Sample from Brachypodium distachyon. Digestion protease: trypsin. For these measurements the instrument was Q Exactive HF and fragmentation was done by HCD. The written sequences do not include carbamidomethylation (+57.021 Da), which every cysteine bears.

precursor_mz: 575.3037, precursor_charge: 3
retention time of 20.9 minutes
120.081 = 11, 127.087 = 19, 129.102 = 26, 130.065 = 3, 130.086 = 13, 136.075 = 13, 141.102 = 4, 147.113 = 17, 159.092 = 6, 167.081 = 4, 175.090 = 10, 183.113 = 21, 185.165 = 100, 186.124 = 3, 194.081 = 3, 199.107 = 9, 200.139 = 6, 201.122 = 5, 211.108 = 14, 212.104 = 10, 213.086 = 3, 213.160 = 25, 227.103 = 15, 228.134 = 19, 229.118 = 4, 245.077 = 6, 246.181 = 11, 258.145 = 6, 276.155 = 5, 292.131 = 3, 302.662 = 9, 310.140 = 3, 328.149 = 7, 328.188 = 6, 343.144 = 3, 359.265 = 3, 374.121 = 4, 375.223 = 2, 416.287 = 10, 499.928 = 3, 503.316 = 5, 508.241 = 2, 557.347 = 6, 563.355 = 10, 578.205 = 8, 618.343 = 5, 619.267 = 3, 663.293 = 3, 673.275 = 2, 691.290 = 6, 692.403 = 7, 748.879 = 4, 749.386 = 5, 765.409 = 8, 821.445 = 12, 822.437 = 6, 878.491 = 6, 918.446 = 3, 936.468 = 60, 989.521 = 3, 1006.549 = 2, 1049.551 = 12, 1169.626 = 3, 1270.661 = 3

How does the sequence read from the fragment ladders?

Precursor (3+) at m/z 575.3037: neutral mass 1722.889 Da.

The y-ion series, read from the C-terminus, with a start of 19.018 (water plus a proton):
y1 147.113: +128.095 = K
y2 276.155: +129.042 = E
y3 375.223: +99.068 = V
y4 503.316: +128.093 = K
y5 618.343: +115.027 = D
y6 765.409: +147.066 = F
y7 878.491: +113.082 = L/I
y8 1006.549: +128.058 = Q
y9 1169.626: +163.077 = Y
y10 1270.661: +101.035 = T
Subtract the last y ion from the whole peptide (MH+): 453.24 = a gap of unknown composition

Result: [453.24]TYQLFDKVEK, incomplete where a mass is shown. Mass does not tell L from I, so L stands for either.

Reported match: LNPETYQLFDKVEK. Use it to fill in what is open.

LNPE weighs 453.222, for the gap of 453.24.
Calculated mass 1722.883 Da; observed 1722.889 Da.

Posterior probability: 99%
Fragment matches: 120.081 Imm-F, 129.102 y1-H2O, 130.086 y1-NH3, 136.075 Imm-Y, 147.113 y1, 200.139 a2, 211.108 b2-NH3, 228.134 b2, 258.145 y2-H2O, 276.155 y2, 310.140 int(PET-H2O), 328.149 int(PET), 375.223 y3, 503.316 y4, 618.343 y5, 619.267 int(PETYQ), 748.879 y12²⁺, 749.386 y12²⁺ M+1, 765.409 y6, 878.491 y7, 989.521 y8-NH3, 1006.549 y8, 1169.626 y9, 1270.661 y10
Probably co-isolated: VLDEEFGIVK, 2+, precursor 574.82. Ions: 213.160 b2, 246.181 y2, 328.188 b3, 359.265 y3, 416.287 y4, 563.355 y5, 936.468 y8, 1049.551 y9